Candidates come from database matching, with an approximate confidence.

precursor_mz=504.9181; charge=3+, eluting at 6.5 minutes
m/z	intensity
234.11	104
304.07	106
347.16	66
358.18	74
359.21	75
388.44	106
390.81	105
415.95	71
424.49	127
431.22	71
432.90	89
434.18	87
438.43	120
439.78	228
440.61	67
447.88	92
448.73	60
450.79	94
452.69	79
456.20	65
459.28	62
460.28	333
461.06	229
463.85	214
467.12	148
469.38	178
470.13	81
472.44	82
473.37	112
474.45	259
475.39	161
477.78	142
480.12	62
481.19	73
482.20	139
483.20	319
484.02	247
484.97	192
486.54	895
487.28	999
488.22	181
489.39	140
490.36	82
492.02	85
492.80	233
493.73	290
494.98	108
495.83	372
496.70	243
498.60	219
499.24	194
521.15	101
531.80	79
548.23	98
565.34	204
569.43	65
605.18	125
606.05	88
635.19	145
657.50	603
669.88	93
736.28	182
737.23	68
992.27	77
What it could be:
1. AKALHGAQTSDEER (99%)
Mods: none; Chemical formula: C61H101N21O24; Theoretical neutral mass: 1511.7328 Da; Error: -0.2 ppm; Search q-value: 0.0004; Observed mass: 1511.732 Da; Stretches of unproven order: A1-K2, A3-L4, G6-A7, D11-E12
Explained peaks:
304.07 y2
432.90 y7++
439.78 b9++
459.28 y8-H2O++
474.45 b10-H2O++
483.20 b10++
499.24 precursor-H2O+++
521.15 b5
531.80 b11-H2O++
548.23 y4
565.34 y10++
605.18 b12++
635.19 y5
657.50 y12++
669.88 b13++
736.28 y6
737.23 y6 isotope
992.27 y9

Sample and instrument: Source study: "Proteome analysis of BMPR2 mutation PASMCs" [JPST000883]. The specimen is from Mus musculus. Sample details: material: pulmonary artery smooth muscle cells; genotype: BMPR2 mutant, PERK conditional knockout; treatment: hypoxia. The digesting enzyme was trypsin. The instrument used was Orbitrap Fusion ETD. Fragment m/z values are accurate only to about 0.5.